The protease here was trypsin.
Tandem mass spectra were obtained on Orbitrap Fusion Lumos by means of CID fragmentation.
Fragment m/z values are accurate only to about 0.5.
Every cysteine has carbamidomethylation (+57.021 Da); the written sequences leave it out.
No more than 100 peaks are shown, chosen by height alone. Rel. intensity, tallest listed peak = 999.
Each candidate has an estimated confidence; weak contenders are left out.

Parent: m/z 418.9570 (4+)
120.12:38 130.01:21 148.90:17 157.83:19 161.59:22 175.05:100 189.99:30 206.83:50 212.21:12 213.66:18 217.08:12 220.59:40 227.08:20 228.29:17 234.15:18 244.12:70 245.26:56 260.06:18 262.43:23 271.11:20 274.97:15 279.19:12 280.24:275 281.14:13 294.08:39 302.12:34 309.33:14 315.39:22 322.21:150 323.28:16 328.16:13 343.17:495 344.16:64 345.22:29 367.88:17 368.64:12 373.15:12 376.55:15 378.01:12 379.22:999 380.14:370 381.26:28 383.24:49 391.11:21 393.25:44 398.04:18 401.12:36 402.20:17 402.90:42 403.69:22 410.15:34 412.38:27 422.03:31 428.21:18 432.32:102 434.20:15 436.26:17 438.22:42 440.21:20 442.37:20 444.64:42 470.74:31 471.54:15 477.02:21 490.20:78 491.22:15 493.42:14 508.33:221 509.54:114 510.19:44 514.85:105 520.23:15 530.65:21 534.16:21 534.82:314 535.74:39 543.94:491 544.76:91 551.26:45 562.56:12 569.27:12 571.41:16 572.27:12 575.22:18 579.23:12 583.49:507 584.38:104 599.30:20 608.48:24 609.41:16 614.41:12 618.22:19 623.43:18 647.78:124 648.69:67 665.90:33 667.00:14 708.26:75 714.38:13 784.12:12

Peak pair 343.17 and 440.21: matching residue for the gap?
The step is 97.04; proline (P) has residue mass 97.05 and matches it.

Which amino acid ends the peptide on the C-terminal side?
Arginine (R)

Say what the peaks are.
y(1) +R 175.05 | y(2) +F 322.21 | y(3) +G 379.22 | y(4) +E 508.33 | y(8) 2+ 543.94 | y(10) 2+ +PF 665.90 | b(2) +SR 244.12 | b(3) +V 343.17 | b(4) +P 440.21 | b(9) 2+ 583.49 | b(10) 2+ +E 647.78 | b(10) 3+ 432.32 | y(4)-H2O 490.20 | y(8)-H2O 2+ 534.82 | Imm-F 120.12 | y(3) M+1 380.14 | y(4)-H2O M+1 491.22

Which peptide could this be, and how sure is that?
SRVPFM(+15.99)HFFEGFR (high, 99%)

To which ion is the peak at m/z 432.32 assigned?
The identity of the m/z 432.32 peak is b(10) 3+: the first 10 residues (SRVPFMHFFE), charge 3+.